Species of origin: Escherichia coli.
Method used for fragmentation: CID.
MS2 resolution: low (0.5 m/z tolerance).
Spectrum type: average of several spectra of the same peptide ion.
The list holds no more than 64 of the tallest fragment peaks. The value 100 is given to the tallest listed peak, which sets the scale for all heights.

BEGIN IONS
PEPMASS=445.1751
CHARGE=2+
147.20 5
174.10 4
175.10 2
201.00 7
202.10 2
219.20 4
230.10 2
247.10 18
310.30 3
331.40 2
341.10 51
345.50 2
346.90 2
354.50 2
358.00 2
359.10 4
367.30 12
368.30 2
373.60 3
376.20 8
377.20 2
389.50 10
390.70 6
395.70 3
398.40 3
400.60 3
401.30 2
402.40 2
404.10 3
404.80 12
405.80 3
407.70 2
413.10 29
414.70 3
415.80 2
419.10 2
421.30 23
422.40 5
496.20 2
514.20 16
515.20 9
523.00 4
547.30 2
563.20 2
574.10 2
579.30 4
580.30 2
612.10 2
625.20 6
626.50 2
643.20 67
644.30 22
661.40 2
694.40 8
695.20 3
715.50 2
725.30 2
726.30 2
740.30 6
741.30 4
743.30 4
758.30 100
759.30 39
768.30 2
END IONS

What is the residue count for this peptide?
The peptide has 7 residues.

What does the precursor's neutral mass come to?
The neutral mass is 888.336 Da, from (m/z − 1.00728) × 2.

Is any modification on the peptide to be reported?
Affirmative: oxidation on M4.

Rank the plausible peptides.
- MDEM[Oxidation]GYK - 99%

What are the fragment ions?
y1 +K 147.20
y2 +Y 310.30
y3 +G 367.30
y4 +M[Oxidation] 514.20
y5 +E 643.20
y6 +D 758.30
b2 +MD 247.10
b3 +E 376.20
b6 +M[Oxidation]GY 743.30
y5-H2O 625.20
y6-H2O 740.30
b3-H2O 358.00
b6-H2O 725.30
a2 219.20
y3 isotope 368.30
b3 isotope 377.20
y5 isotope 644.30
y6 isotope 759.30

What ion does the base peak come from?
m/z 758.30 is due to y6, that is, the last 6 residues (DEMGYK), charge 1+.